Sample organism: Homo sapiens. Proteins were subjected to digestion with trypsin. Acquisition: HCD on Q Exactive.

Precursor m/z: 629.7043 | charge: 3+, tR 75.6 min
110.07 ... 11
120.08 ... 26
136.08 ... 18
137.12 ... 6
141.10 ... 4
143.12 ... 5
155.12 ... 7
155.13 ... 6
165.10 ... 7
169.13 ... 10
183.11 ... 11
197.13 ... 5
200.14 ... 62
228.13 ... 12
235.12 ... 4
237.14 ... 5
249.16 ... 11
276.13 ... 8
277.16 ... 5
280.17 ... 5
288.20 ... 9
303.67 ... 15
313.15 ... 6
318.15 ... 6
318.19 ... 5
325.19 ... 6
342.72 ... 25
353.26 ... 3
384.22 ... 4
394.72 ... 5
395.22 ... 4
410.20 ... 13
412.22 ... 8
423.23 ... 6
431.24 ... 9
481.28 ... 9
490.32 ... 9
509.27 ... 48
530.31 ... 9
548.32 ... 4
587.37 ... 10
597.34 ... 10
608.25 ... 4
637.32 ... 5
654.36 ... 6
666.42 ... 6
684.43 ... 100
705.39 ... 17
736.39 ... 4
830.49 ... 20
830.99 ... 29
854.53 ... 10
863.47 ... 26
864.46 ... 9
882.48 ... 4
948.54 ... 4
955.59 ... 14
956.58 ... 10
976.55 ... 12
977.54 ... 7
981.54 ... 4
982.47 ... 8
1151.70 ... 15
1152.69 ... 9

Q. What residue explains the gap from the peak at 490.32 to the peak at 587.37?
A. With a residue mass of 97.05, proline (P) matches the gap of 97.05.

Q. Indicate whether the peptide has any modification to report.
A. The answer is yes: a heavy SILAC label on K19.

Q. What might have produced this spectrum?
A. NLPPSGAVPVTGIPPHVVK(+8.01)
Conf.: almost certain

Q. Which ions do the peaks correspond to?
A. 110.07 = Imm-H, 137.12 = y1-H2O, 155.13 = y1, 169.13 = internal-VP-CO, 197.13 = internal-VP, 200.14 = a2, 228.13 = b2, 235.12 = internal-PH, 237.14 = internal-HV, 313.15 = internal-PSGA, 325.19 = b3, 342.72 = y6++, 353.26 = y3, 410.20 = internal-PPSGA, 412.22 = internal-PSGAV, 431.24 = internal-PPHV, 481.28 = a5, 490.32 = y4, 509.27 = b5, 530.31 = internal-PPHVV, 587.37 = y5, 637.32 = b7, 684.43 = y6, 736.39 = b8, 830.49 = y17++, 830.99 = y17++ iso1, 854.53 = y8, 955.59 = y9, 1151.70 = y11

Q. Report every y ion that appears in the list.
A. y1, y3, y4, y5, y6, y8, y9, y11 and y17.

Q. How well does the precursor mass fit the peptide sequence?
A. The m/z should be 629.7029 in theory, so the error is +2.2 ppm.